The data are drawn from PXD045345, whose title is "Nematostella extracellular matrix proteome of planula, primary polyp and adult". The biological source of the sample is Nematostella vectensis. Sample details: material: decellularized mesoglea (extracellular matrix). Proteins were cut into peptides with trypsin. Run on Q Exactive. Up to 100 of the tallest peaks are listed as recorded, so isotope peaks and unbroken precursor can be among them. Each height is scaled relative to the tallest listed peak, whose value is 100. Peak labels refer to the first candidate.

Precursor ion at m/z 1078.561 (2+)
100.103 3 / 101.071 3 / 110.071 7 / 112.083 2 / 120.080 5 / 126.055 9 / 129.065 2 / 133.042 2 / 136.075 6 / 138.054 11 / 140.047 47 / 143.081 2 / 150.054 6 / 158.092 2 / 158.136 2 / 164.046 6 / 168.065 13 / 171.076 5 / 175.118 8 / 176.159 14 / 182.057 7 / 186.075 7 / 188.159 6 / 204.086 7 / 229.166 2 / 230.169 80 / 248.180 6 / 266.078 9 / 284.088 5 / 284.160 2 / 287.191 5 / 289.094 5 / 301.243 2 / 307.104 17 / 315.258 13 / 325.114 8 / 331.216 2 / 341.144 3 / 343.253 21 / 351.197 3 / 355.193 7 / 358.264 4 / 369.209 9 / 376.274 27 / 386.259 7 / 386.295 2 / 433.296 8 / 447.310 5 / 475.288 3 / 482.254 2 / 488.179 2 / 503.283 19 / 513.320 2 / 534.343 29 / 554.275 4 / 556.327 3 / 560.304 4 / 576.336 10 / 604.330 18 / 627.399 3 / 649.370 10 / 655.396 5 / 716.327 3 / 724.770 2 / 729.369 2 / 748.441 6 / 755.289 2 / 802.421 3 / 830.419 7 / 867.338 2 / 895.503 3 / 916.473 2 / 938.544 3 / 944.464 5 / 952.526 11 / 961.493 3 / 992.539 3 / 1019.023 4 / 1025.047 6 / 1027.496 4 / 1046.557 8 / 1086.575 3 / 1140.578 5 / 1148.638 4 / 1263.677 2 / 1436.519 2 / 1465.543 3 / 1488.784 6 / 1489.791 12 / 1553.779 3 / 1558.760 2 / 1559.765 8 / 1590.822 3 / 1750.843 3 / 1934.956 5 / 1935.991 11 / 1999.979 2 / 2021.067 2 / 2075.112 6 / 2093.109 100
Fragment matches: 120.080 immonium F, 133.042 immonium C(cam), 230.169 whole tag, 315.258 a1, 341.144 int(PEN), 343.253 b1, 358.264 y1-H2O, 376.274 y1, 447.310 y2, 475.288 a2, 488.179 int(C[+57.0215]TPE), 503.283 b2, 534.343 y3, 576.336 a3, 604.330 b3, 649.370 y4, 748.441 y5, 830.419 b5, 895.503 y6, 916.473 a6, 944.464 b6, 952.526 y7, 1046.557 parent-CH4SO++, 1488.784 y12-CH4SO
Best candidate: [+229.1629]-LC[+57.0215]TPENM[+15.9949]IGFVDSAK[+229.1629] (prob. 99%)
PTMs: a TMT 6/10/11-plex tag on the N-terminus, carbamidomethylation on C2, oxidation on M7 and a TMT 6/10/11-plex tag on K15 | Matched intensity: 37% | Cleavages seen: 12 of 14 | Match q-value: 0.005 | Organism: Nematostella vectensis | Precursor neutral mass: 2155.107 Da | Order not shown by the fragments: P4-E5, M7-I8